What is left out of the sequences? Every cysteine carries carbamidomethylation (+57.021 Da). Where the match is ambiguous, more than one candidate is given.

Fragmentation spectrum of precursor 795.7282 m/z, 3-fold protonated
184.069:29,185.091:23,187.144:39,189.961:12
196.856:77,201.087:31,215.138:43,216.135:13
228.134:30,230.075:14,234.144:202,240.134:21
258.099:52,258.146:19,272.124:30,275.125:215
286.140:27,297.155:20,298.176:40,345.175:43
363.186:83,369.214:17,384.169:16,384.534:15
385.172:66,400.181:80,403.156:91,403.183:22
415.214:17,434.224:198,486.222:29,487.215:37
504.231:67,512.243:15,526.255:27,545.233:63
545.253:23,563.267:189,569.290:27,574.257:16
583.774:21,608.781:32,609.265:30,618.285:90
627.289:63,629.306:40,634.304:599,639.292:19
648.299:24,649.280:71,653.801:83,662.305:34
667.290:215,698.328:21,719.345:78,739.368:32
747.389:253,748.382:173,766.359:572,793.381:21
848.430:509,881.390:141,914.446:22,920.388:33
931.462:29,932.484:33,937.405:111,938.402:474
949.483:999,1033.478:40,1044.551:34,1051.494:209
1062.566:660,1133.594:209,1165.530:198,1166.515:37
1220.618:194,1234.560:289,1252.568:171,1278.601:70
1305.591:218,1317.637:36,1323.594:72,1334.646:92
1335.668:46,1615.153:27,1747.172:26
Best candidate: HHQTYVN(deam)GLNSALTTIAEAESK - 99%
Theoretical neutral mass: 2384.1608 Da
Mass error: +0.8 ppm
Bond coverage: 19 of 21
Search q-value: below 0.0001
Organism: Sordaria macrospora
Measured neutral mass: 2384.163 Da
Marked peaks: 187.144 = internal-LT-CO, 201.087 = internal-AE, 215.138 = internal-LT, 216.135 = y(2)-H2O, 228.134 = internal-LN, 234.144 = y(2), 272.124 = internal-VN(deam)G, 275.125 = b(2), 286.140 = internal-N(deam)GL, 345.175 = y(3)-H2O, 363.186 = y(3), 385.172 = b(3)-H2O, 400.181 = internal-N(deam)GLN, 403.183 = b(3), 415.214 = internal-TIAE, 434.224 = y(4), 486.222 = b(4)-H2O, 504.231 = b(4), 526.255 = b(9)^2+, 545.253 = y(5)-H2O, 563.267 = y(5), 634.304 = y(6), 649.280 = b(5)-H2O, 653.801 = b(12)-NH3^2+, 662.305 = b(12)^2+, 667.290 = b(5), 747.389 = y(7), 766.359 = b(6), 848.430 = y(8), 881.390 = b(7), 920.388 = b(8)-H2O, 931.462 = y(9)-H2O, 938.402 = b(8), 949.483 = y(9), 1033.478 = b(9)-H2O, 1044.551 = y(10)-H2O, 1051.494 = b(9), 1062.566 = y(10), 1133.594 = y(11), 1165.530 = b(10), 1220.618 = y(12), 1234.560 = b(11)-H2O, 1252.568 = b(11), 1305.591 = b(12)-H2O, 1317.637 = y(13)-NH3, 1323.594 = b(12)

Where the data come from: The biological material was derived from Sordaria macrospora. Experimental condition: strain: R19027 (wild type); genotype: wild type; genome: PRJNA391581; material: mycelium; time: 7 days; medium: BMM liquid medium; method: trypsin digestion, pH 8. Peptides were produced with trypsin as the protease.